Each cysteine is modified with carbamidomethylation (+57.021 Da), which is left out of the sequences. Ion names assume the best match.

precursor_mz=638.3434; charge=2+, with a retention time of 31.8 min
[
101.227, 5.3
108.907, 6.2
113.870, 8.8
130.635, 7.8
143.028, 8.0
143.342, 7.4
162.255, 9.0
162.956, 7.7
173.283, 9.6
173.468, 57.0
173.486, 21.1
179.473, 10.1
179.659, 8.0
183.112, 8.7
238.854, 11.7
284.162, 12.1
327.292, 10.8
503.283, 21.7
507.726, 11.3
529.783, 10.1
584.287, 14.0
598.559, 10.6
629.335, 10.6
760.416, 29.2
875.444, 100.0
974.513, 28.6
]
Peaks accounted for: 503.283 y5+, 760.416 y8+ +GTV, 875.444 y9+ +D, 974.513 y10+ +V, 183.112 b2-H2O+, 284.162 b3-H2O+, 629.335 parent-H2O++
Ranking:
1. LSTVDGTVLADGK [highly likely]
PTMs: none
Molecular formula: C54H94N14O21
Cleavages seen: 4 of 12
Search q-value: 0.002
Observed mass: 1274.672 Da
Order not fixed by the main ion series: L1-T3, G6-V8, L9-K13

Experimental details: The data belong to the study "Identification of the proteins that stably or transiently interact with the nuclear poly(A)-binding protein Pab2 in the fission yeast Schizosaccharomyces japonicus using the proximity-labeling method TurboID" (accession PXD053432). In terms of species, the sample is from Schizosaccharomyces japonicus. The proteins had been digested by trypsin. Acquired on Orbitrap Fusion with HCD.